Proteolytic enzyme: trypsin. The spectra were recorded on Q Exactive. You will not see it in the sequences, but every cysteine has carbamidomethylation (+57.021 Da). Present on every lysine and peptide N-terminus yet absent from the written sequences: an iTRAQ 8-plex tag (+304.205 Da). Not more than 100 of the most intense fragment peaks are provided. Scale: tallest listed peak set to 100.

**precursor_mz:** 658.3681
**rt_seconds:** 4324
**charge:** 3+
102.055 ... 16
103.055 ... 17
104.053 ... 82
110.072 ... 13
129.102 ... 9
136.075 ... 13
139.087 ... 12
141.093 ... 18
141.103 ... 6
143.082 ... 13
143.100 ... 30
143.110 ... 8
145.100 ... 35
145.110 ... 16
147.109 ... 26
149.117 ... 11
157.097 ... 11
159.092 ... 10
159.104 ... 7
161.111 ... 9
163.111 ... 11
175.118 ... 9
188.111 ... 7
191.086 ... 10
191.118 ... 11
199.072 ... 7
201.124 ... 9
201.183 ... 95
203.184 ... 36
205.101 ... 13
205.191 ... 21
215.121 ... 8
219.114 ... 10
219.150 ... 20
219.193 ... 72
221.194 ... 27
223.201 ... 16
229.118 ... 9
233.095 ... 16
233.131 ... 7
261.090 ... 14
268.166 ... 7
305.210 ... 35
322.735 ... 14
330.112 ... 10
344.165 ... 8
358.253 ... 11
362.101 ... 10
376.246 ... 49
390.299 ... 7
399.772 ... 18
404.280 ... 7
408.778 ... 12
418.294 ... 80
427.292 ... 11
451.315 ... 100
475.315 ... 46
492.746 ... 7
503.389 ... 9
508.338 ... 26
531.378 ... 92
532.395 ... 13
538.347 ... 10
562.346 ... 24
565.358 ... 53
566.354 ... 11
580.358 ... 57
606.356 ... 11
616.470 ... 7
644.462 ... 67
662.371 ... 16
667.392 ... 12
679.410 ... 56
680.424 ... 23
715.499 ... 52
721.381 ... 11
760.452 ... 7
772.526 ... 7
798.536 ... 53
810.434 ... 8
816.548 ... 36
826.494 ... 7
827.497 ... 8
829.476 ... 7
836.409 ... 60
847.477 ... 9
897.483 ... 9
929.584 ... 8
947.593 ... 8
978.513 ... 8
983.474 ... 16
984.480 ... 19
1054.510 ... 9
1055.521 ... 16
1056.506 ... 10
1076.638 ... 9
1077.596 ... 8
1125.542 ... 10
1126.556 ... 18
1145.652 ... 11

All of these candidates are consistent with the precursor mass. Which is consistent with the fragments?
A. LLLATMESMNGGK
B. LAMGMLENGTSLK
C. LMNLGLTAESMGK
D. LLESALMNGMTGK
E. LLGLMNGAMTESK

Best fit: A
Matched fragment ions of the b and y series: 13 for A, 2 for B, 3 for C, 4 for D and 5 for E.

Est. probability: 99%
Ions assigned: 102.055 -> imm E | 104.053 -> imm M | 305.210 -> whole tag | 390.299 -> a1 | 418.294 -> b1 | 451.315 -> y1 | 503.389 -> a2 | 508.338 -> y2 | 531.378 -> b2 | 565.358 -> y3 | 616.470 -> a3 | 644.462 -> b3 | 662.371 -> y4-NH3 | 679.410 -> y4 | 715.499 -> b4 | 798.536 -> b5-H2O | 810.434 -> y5 | 816.548 -> b5 | 897.483 -> y6 | 929.584 -> b6-H2O | 947.593 -> b6 | 1076.638 -> b7 | 1145.652 -> b8-H2O